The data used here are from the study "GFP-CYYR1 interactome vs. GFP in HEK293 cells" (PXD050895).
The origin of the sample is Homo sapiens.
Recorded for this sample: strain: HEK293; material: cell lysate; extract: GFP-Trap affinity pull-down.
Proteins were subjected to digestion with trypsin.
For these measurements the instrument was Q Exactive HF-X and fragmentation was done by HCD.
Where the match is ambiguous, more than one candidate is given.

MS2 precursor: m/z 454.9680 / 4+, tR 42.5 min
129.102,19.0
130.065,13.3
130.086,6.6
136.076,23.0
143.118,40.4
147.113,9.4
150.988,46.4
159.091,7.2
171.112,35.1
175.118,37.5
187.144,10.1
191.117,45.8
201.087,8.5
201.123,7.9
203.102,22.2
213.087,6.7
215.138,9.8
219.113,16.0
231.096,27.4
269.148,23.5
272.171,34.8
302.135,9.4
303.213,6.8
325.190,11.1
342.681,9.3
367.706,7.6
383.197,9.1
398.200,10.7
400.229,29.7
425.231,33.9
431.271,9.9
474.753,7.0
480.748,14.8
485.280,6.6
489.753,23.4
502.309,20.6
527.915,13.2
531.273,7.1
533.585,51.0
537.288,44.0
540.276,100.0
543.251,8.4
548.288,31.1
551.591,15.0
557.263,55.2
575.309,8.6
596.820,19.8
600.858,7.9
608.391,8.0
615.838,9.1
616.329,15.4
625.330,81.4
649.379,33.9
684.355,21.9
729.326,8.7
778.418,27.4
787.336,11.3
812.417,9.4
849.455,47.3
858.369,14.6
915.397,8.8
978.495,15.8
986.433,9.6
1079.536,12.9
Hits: {"FAAERDWEQFHQPR": 0.99}
Calculated mass: 1815.8441 Da
Mass error: -0.7 ppm
Cleavages seen: 8 of 13
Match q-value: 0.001
Source protein: dCTP pyrophosphatase 1 (DCTPP1, Q9H773)
Precursor neutral mass: 1815.843 Da
Peptide ends: one end was not made by the enzyme
Fragment ions: 175.118: y1 | 272.171: y2 | 400.229: y3 | 537.288: y4 | 269.148: y4^2 | 684.355: y5 | 342.681: y5^2 | 812.417: y6 | 533.585: y12^3 | 557.263: y13^3 | 219.113: b2 | 398.200: y6-NH3^2 | 191.117: a2 | 159.091: imm W